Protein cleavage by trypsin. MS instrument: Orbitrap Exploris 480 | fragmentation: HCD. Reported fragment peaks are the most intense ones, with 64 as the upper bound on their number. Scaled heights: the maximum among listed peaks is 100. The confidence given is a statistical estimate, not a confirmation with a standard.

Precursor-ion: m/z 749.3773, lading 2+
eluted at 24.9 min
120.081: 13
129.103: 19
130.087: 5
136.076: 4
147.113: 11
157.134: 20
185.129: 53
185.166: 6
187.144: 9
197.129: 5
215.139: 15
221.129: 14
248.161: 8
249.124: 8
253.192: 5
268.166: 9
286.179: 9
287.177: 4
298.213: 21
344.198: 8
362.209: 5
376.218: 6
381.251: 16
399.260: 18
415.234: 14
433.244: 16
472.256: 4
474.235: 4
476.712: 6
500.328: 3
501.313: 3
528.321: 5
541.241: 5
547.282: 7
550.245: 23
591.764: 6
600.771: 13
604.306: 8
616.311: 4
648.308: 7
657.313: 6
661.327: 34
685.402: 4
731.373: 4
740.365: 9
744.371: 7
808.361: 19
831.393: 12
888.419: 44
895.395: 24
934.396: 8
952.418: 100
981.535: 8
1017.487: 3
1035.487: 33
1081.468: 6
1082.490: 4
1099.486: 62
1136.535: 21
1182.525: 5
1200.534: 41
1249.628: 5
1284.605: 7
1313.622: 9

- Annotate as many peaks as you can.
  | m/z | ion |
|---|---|
| 147.11 | y1 +K |
| 248.16 | y2 +T |
| 376.22 | y4 +GA |
| 433.24 | y5 +G |
| 547.28 | y6 +N |
| 604.31 | y7 +G |
| 661.33 | y8 +G |
| 808.36 | y9 +M(+15.99) |
| 895.40 | y10 +S |
| 952.42 | y11 +G |
| 476.71 | y11 2+ |
| 1099.49 | y12 +F |
| 550.25 | y12 2+ |
| 1200.53 | y13 +T |
| 600.77 | y13 2+ |
| 1313.62 | y14 +L |
| 657.31 | y14 2+ |
| 185.13 | b2 +LA |
| 298.21 | b3 +L |
| 399.26 | b4 +T |
| 129.10 | y1-H2O |
| 130.09 | y1-NH3 |
| 415.23 | y5-H2O |
| 831.39 | y10-CH4SO |
| 888.42 | y11-CH4SO |
| 1035.49 | y12-CH4SO |
| 1081.47 | y12-H2O |
| 541.24 | y12-H2O 2+ |
| 1136.54 | y13-CH4SO |
| 1182.53 | y13-H2O |
| 591.76 | y13-H2O 2+ |
| 1249.63 | y14-CH4SO |
| 648.31 | y14-H2O 2+ |
| 381.25 | b4-H2O |
| 528.32 | b5-H2O |
| 157.13 | a2 |
| 740.37 | precursor-H2O 2+ |
| 187.14 | int(LT-CO) |
| 197.13 | int(LT-H2O) |
| 215.14 | int(LT) |
| 221.13 | int(TF-CO) |
| 249.12 | int(TF) |
| 268.17 | int(ALT-H2O) |
| 286.18 | int(ALT) |
| 344.20 | int(LTF-H2O) |
| 362.21 | int(LTF) |
| 120.08 | immonium F |

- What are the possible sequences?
  1. LALTFGSM(+15.99)GGNGGATK | 0.99

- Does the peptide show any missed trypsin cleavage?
  Missed cleavages: none.

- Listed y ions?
  y1, y2, y4, y5, y6, y7, y8, y9, y10, y11, y12, y13 and y14.